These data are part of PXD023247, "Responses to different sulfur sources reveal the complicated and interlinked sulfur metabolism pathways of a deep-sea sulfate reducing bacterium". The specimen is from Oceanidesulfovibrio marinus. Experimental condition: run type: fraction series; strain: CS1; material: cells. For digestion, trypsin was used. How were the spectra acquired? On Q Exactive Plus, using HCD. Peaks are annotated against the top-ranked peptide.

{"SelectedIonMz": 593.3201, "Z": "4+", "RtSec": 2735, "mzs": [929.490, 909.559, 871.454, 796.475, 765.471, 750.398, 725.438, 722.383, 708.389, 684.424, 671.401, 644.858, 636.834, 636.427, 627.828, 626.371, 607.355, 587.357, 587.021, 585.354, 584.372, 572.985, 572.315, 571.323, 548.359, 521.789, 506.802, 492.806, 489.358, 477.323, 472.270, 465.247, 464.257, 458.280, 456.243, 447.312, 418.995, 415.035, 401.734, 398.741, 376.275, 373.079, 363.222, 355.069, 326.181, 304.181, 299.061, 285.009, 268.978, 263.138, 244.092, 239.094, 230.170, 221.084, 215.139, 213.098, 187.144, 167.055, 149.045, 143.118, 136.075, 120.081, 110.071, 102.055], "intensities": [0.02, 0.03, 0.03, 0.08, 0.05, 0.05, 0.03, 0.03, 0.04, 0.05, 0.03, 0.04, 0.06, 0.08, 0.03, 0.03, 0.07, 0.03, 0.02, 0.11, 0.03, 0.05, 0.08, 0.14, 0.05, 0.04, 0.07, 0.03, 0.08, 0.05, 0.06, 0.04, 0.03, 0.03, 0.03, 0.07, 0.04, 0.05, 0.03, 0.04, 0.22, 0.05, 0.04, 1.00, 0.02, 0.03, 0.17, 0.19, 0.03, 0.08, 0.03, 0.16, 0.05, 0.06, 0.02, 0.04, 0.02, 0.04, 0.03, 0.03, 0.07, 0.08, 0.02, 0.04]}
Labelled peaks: imm E 102.055, imm H 110.071, whole tag 230.170, y1 376.275, y2 447.312, y6-H2O++ 456.243, y6++ 465.247, y7++ 521.789, y8++ 572.315, y3 584.372, y9-H2O++ 627.828, y9++ 636.834, y4 671.401, y12++ 750.398, y6 929.490
Candidate peptides:
1) VGTLLGC(cam)GLGGLETIEESHAK(tmt) (90%)
Precursor mass error: +2.1 ppm; Explained intensity: 18%; Protein: 3-oxoacyl-[acyl-carrier-protein] synthase 2 (fabF, A0ABX6NFX6); Organism: Oceanidesulfovibrio marinus